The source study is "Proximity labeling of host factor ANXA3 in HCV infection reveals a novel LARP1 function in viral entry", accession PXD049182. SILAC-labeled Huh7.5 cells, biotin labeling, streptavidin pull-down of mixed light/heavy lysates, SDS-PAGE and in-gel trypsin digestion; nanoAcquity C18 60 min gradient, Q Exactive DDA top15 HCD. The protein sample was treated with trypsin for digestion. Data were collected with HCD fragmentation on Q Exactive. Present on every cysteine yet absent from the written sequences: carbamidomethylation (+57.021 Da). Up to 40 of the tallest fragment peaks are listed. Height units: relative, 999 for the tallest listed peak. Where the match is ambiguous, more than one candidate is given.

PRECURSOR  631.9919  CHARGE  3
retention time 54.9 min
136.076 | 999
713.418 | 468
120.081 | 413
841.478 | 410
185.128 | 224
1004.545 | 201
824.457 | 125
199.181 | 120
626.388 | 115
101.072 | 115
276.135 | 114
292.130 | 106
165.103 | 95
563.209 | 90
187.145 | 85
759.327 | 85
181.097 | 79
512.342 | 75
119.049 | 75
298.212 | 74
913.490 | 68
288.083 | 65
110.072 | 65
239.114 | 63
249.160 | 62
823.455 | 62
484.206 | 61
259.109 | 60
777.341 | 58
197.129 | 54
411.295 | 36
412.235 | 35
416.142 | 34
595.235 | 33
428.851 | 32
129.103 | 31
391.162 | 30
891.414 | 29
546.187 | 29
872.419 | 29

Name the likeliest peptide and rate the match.
FQDGDLTLYQSNTILR(+10.01)
Confidence: 0.99

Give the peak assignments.
136.076 is Y immonium, 713.418 is y6, 120.081 is F immonium, 841.478 is y7, 185.128 is y1, 1004.545 is y8, 824.457 is y7-NH3, 626.388 is y5, 101.072 is Q immonium, 276.135 is b2, 292.130 is int YQ, 563.209 is b5, 759.327 is b7-H2O, 512.342 is y4, 298.212 is y2, 288.083 is int DGD, 259.109 is b2-NH3, 777.341 is b7, 411.295 is y3, 412.235 is y7-H2O²⁺, 416.142 is int QDGD, 391.162 is b3, 546.187 is b5-NH3, 872.419 is b8-H2O

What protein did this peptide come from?
Glutathione S-transferase P (GSTP1, P09211, Homo sapiens), residues 56 to 71.

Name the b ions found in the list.
b2, b3, b5 and b7.